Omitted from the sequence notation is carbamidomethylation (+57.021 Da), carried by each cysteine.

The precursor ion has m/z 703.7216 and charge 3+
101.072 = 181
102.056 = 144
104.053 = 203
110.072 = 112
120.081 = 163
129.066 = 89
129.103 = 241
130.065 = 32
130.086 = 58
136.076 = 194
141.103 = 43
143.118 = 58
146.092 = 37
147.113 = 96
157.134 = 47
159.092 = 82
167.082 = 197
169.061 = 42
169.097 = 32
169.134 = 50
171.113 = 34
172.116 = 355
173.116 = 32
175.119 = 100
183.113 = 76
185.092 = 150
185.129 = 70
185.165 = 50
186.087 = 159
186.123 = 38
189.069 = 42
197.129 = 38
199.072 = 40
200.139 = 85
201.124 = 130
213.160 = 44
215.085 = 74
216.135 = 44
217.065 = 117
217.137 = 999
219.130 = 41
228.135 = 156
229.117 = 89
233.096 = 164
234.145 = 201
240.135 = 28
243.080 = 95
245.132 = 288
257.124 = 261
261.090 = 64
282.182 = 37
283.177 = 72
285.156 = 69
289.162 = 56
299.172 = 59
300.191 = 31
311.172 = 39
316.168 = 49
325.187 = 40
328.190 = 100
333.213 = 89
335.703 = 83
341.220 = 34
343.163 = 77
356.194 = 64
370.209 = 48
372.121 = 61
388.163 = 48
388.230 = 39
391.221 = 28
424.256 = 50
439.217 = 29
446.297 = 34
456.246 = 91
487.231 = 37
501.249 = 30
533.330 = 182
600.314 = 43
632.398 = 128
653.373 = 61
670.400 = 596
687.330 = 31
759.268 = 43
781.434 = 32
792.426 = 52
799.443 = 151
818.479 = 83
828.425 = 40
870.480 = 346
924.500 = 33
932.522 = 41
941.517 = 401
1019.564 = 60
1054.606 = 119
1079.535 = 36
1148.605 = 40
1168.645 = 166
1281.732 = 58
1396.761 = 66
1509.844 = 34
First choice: MIAGQVLDINLAAEPKVNRG (firm)
PTMs: none | Mass error: +0.8 ppm | Intensity explained: 48% | Bonds covered: 12 of 19 | Source protein: Heterogeneous nuclear ribonucleoproteins C1/C2 (HNRNPC, P07910) | Protein positions: 74-93 | Organism: Homo sapiens | Order not shown by the fragments: M1-I2, G4-Q5, P15-G20
What each peak is: 101.072 -> immonium Q, 102.056 -> immonium E, 104.053 -> immonium M, 217.137 -> a2, 245.132 -> b2, 257.124 -> internal AGQ, 285.156 -> internal GQV, 299.172 -> internal NLA, 316.168 -> b3, 328.190 -> internal VLD, 335.703 -> y6^2, 341.220 -> internal QVL, 343.163 -> internal DIN, 356.194 -> internal AGQV, 370.209 -> internal IAGQ, 391.221 -> y7-18^2, 456.246 -> internal QVLD, 501.249 -> b5, 600.314 -> b6, 653.373 -> y6-17, 670.400 -> y6, 781.434 -> y7-18, 799.443 -> y7, 828.425 -> b8, 870.480 -> y8, 924.500 -> b9-17, 941.517 -> b9, 1054.606 -> y10, 1168.645 -> b11, 1281.732 -> y12, 1396.761 -> y13, 1509.844 -> y14

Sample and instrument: The sample material stems from Homo sapiens. Recorded for this sample: material: peripheral blood mononuclear cells; treatment: untreated control; extract: nuclear proteins; method: Q Exactive LC-MS/MS. Ion dissociation was performed by HCD.